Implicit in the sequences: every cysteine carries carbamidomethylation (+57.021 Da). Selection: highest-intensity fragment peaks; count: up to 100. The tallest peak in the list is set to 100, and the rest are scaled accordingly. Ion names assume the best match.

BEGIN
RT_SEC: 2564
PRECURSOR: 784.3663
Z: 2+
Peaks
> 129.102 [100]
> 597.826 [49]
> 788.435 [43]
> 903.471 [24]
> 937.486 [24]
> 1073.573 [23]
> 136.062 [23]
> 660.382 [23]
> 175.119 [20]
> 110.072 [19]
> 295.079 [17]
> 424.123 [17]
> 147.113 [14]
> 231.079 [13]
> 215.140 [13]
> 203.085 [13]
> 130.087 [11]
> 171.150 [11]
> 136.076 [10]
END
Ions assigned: 175.119 (y_1) | 231.079 (b_2-CH4SO) | 295.079 (b_2) | 424.123 (b_3) | 660.382 (y_6) | 788.435 (y_7) | 903.471 (y_8) | 1073.573 (y_10)
Potential peptides: {"M[Oxidation]M[Oxidation]EAAVDQPAAFVR": "very high, 99%"}
Chemical formula: C66H106N18O22S2
Monoisotopic mass: 1566.7170 Da
Matched intensity: 39%
Bonds covered: 7 of 13
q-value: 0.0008
Stretches of unproven order: A5-V6, P9-V13

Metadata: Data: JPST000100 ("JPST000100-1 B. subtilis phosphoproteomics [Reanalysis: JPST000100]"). The sample comes from Bacillus subtilis. Sample conditions: extract: phosphopeptide enrichment. Enzyme: trypsin. These spectra were measured on TripleTOF 5600.